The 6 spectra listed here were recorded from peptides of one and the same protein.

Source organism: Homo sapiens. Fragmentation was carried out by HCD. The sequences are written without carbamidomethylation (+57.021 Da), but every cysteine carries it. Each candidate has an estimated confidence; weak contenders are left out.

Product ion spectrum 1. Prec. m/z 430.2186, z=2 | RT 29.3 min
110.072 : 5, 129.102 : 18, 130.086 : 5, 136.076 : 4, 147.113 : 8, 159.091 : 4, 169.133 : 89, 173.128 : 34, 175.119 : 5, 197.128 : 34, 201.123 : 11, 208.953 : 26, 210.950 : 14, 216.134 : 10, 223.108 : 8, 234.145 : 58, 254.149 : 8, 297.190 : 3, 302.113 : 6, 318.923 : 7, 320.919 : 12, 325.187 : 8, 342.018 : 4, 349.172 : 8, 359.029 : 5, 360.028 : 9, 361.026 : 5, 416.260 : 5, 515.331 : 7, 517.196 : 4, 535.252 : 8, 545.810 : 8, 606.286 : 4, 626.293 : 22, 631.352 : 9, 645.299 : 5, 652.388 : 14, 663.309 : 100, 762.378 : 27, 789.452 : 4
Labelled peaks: y1 = 147.113, y2 = 234.145, y3 = 349.172, y4 = 535.252, y5 = 606.286, y6 = 663.309, y7 = 762.378, b2 = 197.128, b3 = 254.149, b4 = 325.187, b6 = 626.293, y1-18 = 129.102, y1-17 = 130.086, y2-18 = 216.134, y6-18 = 645.299, a2 = 169.133, a4 = 297.190, int. WD = 302.113, Imm-W = 159.091
Likeliest peptide: PVGAWDSK
How sure: 99%

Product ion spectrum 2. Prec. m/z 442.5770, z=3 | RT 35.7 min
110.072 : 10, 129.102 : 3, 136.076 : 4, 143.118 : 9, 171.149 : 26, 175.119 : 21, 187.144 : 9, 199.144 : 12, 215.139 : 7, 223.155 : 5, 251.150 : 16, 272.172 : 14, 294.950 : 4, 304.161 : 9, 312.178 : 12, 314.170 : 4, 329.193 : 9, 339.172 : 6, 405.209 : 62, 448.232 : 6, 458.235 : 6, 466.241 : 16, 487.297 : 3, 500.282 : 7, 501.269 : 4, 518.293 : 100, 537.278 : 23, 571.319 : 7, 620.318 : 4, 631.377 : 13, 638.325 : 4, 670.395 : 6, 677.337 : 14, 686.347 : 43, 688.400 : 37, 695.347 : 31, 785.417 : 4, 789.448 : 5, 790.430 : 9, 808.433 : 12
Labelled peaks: y1 = 175.119, y2 = 304.161, y3 = 405.209, y4 = 518.293, y5 = 631.377, y6 = 688.400, y7 = 789.448, b2 = 251.150, b4 = 466.241, b5 = 537.278, b6 = 638.325, b7 = 695.347, b8 = 808.433, y4-18 = 500.282, y4-17 = 501.269, b4-18 = 448.232, b6-18 = 620.318, b7-18 = 677.337, b7-18^2+ = 339.172, a2 = 223.155, int. LT-28 = 187.144, int. LT = 215.139, Imm-H = 110.072
Likeliest peptide: HLSQATGILTER
How sure: 99%

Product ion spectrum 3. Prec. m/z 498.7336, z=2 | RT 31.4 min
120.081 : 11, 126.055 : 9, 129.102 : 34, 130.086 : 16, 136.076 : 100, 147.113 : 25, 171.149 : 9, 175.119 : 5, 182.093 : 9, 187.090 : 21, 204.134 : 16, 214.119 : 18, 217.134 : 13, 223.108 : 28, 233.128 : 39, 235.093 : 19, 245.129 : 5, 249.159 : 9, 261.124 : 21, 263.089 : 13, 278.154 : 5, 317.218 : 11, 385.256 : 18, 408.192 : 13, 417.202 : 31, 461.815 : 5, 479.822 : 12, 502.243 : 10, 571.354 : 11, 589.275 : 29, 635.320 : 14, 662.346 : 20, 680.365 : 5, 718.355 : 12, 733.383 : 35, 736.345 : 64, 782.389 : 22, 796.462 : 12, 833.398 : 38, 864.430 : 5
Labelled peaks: y1 = 147.113, y2 = 278.154, y4 = 502.243, y5 = 589.275, y6 = 736.345, y7 = 833.398, y7^2+ = 417.202, b2 = 261.124, b3 = 408.192, y1-18 = 129.102, y1-17 = 130.086, a2 = 233.128, int. PF-28 = 217.134, int. PF = 245.129, Imm-F = 120.081, Imm-Y = 136.076
Likeliest peptide: YPFSHSMK
How sure: 99%

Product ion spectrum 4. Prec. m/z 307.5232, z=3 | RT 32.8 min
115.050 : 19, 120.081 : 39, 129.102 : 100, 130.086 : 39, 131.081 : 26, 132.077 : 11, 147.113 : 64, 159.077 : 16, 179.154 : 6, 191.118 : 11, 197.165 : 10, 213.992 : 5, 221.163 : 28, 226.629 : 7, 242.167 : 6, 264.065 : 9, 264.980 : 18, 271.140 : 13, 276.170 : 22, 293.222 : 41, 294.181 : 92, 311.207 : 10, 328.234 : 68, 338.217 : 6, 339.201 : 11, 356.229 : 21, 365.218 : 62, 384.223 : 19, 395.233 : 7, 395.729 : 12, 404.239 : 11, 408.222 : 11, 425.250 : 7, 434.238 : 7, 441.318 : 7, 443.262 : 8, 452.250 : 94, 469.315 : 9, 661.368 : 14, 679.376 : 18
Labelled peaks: y1 = 147.113, y2 = 294.181, y3 = 365.218, y4 = 452.250, y4^2+ = 226.629, y7 = 679.376, y8^2+ = 404.239, b4 = 356.229, b5 = 469.315, y1-18 = 129.102, y1-17 = 130.086, y2-18 = 276.170, y4-18 = 434.238, y7-18 = 661.368, y8-18^2+ = 395.233, y8-17^2+ = 395.729, b4-18 = 338.217, b4-17 = 339.201, a4 = 328.234, a5 = 441.318, int. GG = 115.050, int. SA-28 = 131.081, int. SA = 159.077, Imm-F = 120.081
Likeliest peptide: LKGGLSAFK
How sure: 99%

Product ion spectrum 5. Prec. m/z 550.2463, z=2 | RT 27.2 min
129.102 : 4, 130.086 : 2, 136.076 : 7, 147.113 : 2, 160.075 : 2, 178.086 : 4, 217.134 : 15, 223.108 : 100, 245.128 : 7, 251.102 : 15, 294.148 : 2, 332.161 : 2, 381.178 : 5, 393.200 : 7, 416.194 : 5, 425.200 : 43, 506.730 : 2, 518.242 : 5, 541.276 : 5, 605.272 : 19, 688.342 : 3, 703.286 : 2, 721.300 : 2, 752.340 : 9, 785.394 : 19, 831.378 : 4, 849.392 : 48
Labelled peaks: y1 = 147.113, y2 = 294.148, y3 = 381.178, y4 = 518.242, y5 = 605.272, y6 = 752.340, y7 = 849.392, y7^2+ = 425.200, y8^2+ = 506.730, b2 = 251.102, y1-18 = 129.102, y1-17 = 130.086, y5-64 = 541.276, y6-64 = 688.342, y7-64 = 785.394, y7-18 = 831.378, y7-64^2+ = 393.200, y7-18^2+ = 416.194, a2 = 223.108, int. PF-28 = 217.134, int. PF = 245.128, int. PFS = 332.161, int. PFSHSM(+15.99) = 703.286, Imm-Y = 136.076
Likeliest peptide: SYPFSHSM(+15.99)K
How sure: 99%

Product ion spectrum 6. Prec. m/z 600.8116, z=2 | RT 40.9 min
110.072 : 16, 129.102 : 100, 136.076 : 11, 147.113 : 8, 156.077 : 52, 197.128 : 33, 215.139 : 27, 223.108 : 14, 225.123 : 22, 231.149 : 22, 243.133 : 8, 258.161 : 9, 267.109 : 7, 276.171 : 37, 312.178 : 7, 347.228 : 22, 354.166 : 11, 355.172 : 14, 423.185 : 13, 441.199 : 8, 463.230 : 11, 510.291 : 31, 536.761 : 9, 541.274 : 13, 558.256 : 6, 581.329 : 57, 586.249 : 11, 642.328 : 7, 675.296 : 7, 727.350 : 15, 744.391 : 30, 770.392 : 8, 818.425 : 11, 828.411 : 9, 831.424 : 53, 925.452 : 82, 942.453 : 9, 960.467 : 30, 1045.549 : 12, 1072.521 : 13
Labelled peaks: y1 = 156.077, y3 = 355.172, y5 = 541.274, y6 = 727.350, y8 = 925.452, y8^2+ = 463.230, y9 = 1072.521, y9^2+ = 536.761, b2 = 276.171, b9 = 1045.549, y2-17 = 267.109, b2-18 = 258.161, int. PTWSVA = 642.328, Imm-H = 110.072
Likeliest peptide: KFPTWSVAQH
How sure: 99%

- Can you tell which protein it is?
  Lysozyme g-like protein 2 (LYG2, Q86SG7).

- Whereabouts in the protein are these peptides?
  SYPFSHSMK (20-28), YPFSHSMK (21-28), PVGAWDSK (135-142), HLSQATGILTER (144-155), KFPTWSVAQH (162-171), LKGGLSAFK (172-180).

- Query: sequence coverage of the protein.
  A total of 48 of 212 residues (23%).